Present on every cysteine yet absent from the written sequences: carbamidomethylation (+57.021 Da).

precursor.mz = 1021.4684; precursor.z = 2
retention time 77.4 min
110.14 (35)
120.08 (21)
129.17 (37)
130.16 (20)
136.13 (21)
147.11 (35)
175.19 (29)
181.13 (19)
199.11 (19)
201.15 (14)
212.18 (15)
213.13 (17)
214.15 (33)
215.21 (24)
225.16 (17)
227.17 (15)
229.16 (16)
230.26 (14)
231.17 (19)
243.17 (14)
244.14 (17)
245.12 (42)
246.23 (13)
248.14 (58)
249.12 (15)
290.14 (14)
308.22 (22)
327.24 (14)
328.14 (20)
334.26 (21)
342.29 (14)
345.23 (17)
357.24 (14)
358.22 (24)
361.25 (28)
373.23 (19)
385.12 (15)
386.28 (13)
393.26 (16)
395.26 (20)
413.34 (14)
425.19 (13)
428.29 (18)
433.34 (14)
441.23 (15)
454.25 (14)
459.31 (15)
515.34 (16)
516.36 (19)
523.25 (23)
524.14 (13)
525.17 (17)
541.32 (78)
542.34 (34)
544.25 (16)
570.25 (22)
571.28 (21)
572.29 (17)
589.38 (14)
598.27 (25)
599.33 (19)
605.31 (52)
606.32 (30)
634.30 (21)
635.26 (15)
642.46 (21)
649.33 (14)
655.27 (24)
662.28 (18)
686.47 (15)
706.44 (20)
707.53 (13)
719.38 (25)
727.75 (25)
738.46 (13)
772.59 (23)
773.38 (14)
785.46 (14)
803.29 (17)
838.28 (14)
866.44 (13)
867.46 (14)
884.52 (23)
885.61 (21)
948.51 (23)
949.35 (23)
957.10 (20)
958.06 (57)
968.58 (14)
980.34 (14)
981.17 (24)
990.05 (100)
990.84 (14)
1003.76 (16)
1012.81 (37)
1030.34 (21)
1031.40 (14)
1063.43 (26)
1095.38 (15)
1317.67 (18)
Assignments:
147.11	y_1
248.14	y_2
361.25	y_3
605.31	y_5
706.44	y_6
948.51	y_8
1063.43	y_9
525.17	b_4
662.28	b_5
866.44	b_7
129.17	y_1-H2O
231.17	y_2-NH3
634.30	a_5
838.28	a_7
719.38	b_6 or b_12^2
1012.81	prec-H2O^2
110.14	H immonium
Top hit: FM(+15.99)DDHGFLDIETPM(+15.99)LTK (firm, 99%)
Modifications: oxidation on M2 and oxidation on M14 | Calculated mass: 2040.9173 Da | Error: +2.4 ppm | Residues whose order the peaks leave open: F1-D4, G6-F7, I10-E11, P13-M14

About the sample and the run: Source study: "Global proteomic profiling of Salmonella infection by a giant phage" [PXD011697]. Source organism: Salmonella phage SPN3US. Experimental condition: material: cells; medium: M9CA medium with glucose. The proteins underwent trypsin digestion. Tandem mass spectra were obtained on Orbitrap Fusion Lumos. Fragments were measured at unit resolution, so match them within 0.5 m/z.